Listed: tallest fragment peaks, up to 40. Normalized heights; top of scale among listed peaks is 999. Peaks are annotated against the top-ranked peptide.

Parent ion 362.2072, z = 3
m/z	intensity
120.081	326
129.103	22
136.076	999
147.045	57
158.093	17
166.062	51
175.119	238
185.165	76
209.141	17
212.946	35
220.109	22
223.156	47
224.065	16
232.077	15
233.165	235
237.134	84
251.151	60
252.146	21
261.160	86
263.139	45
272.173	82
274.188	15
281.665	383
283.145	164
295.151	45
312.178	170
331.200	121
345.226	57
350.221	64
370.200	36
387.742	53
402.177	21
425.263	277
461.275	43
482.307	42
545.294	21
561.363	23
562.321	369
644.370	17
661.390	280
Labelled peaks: 136.076 imm Y, 281.665 y4^2, 562.321 y4, 120.081 imm F, 661.390 y5, 425.263 y3, 175.119 y1, 233.165 internal FI-CO, 312.178 y2, 283.145 a2, 331.200 y5^2, 261.160 internal FI, 237.134 internal VH, 350.221 internal IVH, 251.151 internal HL, 387.742 y6^2, 223.156 internal HL-CO, 295.151 y2-NH3, 461.275 y7^2, 545.294 y4-NH3, 209.141 internal VH-CO, 644.370 y5-NH3, 158.093 y1-NH3
First choice: YFIVHLHR
Confidence: confident
PTMs: none
Molecular formula: C53H77N15O10
Backbone bonds with an ion: 7 of 7
Protein: DUF4170 domain-containing protein (BruAb2_0209, Q579N2)
Protein positions: 64-71
Neutral mass: 1083.600 Da
Residues whose order the peaks leave open: none

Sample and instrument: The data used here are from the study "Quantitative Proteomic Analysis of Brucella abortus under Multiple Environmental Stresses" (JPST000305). This one is from Brucella abortus. Experimental condition: strain: 104-M; material: cells. Proteolytic enzyme: trypsin. Recorded on Q Exactive.